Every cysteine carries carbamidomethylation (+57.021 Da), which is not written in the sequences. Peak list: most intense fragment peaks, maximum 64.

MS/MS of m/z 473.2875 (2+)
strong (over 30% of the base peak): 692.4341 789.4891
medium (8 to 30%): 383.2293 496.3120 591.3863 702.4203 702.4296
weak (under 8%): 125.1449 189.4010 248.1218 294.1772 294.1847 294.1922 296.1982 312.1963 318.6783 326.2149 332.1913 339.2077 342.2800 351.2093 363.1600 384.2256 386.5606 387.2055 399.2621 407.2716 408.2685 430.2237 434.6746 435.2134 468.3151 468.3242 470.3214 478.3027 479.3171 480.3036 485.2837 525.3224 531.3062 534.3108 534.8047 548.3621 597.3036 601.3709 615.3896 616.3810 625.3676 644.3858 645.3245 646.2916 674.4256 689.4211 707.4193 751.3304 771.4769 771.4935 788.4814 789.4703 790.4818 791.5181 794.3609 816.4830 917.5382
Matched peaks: 294.1847 -> y2 | 407.2716 -> y3 | 478.3027 -> y4 | 591.3863 -> y5 | 296.1982 -> y5(2+) | 692.4341 -> y6 | 789.4891 -> y7 | 674.4256 -> y6-H2O | 771.4769 -> y7-H2O | 383.2293 -> PTLA internal | 399.2621 -> TLAI internal | 496.3120 -> PTLAI internal
ID: GVPTLAIFK - 90%
Molecular formula: C46H76N10O11
Precursor error: -9.6 ppm
Matched intensity: 63%
Bonds covered: 6 of 8
Precursor neutral mass: 944.560 Da
Residues the ladder does not order: G1-V2, F8-K9

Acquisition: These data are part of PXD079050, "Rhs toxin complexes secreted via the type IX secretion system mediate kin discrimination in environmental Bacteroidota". Taxon: Chryseobacterium nematophagum. The sample: material: culture supernatant (secreted proteins); time: overnight culture; extract: TCA precipitation. Cleavage enzyme: trypsin. Instrument of acquisition: timsTOF HT.